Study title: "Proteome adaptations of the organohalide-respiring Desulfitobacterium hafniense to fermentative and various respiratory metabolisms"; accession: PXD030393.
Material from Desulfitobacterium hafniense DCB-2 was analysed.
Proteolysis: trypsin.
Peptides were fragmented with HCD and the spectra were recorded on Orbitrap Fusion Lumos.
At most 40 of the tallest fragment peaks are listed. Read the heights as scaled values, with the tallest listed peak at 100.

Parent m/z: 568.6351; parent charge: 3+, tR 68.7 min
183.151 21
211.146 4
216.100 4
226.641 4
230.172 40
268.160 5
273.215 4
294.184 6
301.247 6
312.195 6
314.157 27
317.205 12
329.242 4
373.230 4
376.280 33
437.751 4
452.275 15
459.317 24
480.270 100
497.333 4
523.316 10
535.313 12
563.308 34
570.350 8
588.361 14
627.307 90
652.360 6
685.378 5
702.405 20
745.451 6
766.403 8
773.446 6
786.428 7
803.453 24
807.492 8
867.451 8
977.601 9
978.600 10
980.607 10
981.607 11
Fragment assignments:
- y1, 376.280
- y2, 523.316
- y3, 652.360
- y4, 766.403
- y5, 867.451
- b1, 317.205
- b2, 480.270
- b3, 627.307
- y2-CH4SO, 459.317
- y3-CH4SO, 588.361
- y4-CH4SO, 702.405
- y5-CH4SO, 803.453
- b3-CH4SO, 563.308
- b5-CH4SO, 773.446
- a2, 452.275
- internal PL-CO, 183.151
- internal PL, 211.146
- internal TN, 216.100
- internal PLT-H2O, 294.184
- internal PLT, 312.195
- whole tag, 230.172
Call: (tmt)-SYM(ox)PLTNEM(ox)K(tmt) [very strong, 99%]
Formula: C68[13C]8H124N14[15N]2O23S2; Calculated monoisotopic mass: 1702.8676 Da; Error: +9.3 ppm; Backbone bonds with an ion: 8 of 9; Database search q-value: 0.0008; Taxon: Desulfitobacterium hafniense; Precursor neutral mass: 1702.883 Da